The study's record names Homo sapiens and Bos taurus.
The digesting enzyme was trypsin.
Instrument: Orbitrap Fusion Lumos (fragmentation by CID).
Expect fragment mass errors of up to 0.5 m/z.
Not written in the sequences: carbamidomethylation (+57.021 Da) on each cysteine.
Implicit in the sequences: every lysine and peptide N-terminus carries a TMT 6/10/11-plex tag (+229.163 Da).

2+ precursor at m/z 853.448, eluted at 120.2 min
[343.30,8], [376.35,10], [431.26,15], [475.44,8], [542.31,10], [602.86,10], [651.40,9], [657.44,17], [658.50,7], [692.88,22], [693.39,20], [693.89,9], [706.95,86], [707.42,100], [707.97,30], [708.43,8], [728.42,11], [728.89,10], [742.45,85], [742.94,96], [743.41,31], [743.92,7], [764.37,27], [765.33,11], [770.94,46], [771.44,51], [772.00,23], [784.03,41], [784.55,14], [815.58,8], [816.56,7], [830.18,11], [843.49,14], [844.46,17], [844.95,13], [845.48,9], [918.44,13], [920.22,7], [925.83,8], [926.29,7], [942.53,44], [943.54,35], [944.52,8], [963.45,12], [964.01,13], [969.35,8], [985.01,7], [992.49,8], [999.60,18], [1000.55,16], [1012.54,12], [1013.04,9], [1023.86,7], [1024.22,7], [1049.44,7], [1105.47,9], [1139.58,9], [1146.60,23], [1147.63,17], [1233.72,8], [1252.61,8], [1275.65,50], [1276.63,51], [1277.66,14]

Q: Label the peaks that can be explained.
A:
y4	431.26
y6	707.42
y7	764.37
y9	1049.44
b5	657.44
b6	843.49
b7	942.53
b8	999.60
b9	1146.60
b10	1275.65
b11^2	706.95
b12^2	742.45
b13^2	770.94
y5-18	542.31
a6	815.58
prec-18^2	844.46
b5 M+1	658.50
y7 M+1	765.33
b9 M+1	1147.63

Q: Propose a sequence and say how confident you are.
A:
1) VLSGAWVGFEHAGF (prob. 0.99)

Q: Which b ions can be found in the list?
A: b5, b6, b7, b8, b9, b10, b11, b12 and b13.

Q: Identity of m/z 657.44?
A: m/z 657.44 is assigned as b5, that is, the first 5 residues (VLSGA), charge 1+.